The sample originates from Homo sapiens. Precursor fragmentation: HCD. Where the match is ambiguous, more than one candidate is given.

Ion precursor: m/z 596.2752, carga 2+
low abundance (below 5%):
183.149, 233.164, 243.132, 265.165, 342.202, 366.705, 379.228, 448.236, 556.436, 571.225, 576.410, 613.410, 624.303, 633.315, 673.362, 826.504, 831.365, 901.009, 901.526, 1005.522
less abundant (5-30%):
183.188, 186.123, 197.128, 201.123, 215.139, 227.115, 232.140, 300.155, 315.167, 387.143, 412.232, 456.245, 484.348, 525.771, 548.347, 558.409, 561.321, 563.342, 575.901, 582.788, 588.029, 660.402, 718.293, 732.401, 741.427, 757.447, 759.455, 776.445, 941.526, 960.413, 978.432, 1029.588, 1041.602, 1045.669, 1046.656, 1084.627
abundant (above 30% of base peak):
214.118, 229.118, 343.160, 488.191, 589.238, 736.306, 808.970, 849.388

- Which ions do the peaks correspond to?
  - 343.16: b3
- 736.31: y6
- 214.12: b2
- 589.24: y5
- 849.39: y7
- 229.12: VE internal
- 488.19: y4
- 978.43: y8
- 387.14: y3
- 456.25: b4
- 227.12: y2
- 718.29: y6-H2O
- 186.12: a2
- 960.41: y8-H2O
- 215.14: EI-CO internal
- 201.12: VE-CO internal
- 315.17: a3
- 243.13: EI internal
- 571.23: y5-H2O
- 342.20: VEI internal

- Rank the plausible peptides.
  (carb)-AVEIFTTC(cam)AH [firm]

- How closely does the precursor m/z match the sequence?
  The calculated m/z comes out at 596.2768, for an error of -2.7 ppm.

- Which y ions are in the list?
  y2, y3, y4, y5, y6, y7 and y8.